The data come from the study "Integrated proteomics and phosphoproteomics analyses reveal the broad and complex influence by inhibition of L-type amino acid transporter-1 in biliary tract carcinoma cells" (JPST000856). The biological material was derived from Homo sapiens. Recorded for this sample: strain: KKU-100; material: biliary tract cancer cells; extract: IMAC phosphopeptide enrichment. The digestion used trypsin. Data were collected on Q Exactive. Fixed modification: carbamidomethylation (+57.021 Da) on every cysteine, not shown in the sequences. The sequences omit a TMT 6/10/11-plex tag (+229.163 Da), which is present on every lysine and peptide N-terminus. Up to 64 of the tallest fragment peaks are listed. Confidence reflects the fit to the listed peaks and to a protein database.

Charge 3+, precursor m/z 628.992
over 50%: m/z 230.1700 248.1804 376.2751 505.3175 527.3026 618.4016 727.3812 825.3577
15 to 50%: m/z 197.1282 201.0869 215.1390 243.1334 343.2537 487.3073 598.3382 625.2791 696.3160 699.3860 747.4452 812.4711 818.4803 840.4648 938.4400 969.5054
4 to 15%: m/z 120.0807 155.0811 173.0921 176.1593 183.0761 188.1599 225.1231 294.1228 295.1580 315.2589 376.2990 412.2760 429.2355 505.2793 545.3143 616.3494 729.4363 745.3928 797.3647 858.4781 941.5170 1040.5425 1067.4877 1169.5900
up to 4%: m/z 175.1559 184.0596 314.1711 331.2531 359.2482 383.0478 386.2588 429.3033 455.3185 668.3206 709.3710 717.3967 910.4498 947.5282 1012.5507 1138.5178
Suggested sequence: IS(ph)DAELEAELEK
Conf.: 99%
Mods: phosphorylation on S2
Formula: C73[13C]8H136N15[15N]2O31P
Share of listed intensity explained: 78%
Bond coverage: 10 of 11
Protein's organism: Homo sapiens
Ion assignments:
173.09	internal-AE-CO
183.08	internal-AE-H2O
201.09	internal-AE
215.14	internal-EL-CO
225.12	internal-EL-H2O
230.17	whole tag
243.13	internal-EL
314.17	internal-AEL
315.26	a1
343.25	b1
359.25	y1-NH3
376.28	y1
412.28	b2-H3PO4
487.31	y2-H2O
505.32	y2
527.30	b3-H3PO4
598.34	b4-H3PO4
618.40	y3
625.28	b3
668.32	a4
696.32	b4
727.38	b5-H3PO4
729.44	y4-H2O
747.45	y4
797.36	a5
818.48	y5
825.36	b5
840.46	b6-H3PO4
910.45	a6
938.44	b6
947.53	y6
969.51	b7-H3PO4
1040.54	b8-H3PO4
1067.49	b7
1138.52	b8
1169.59	b9-H3PO4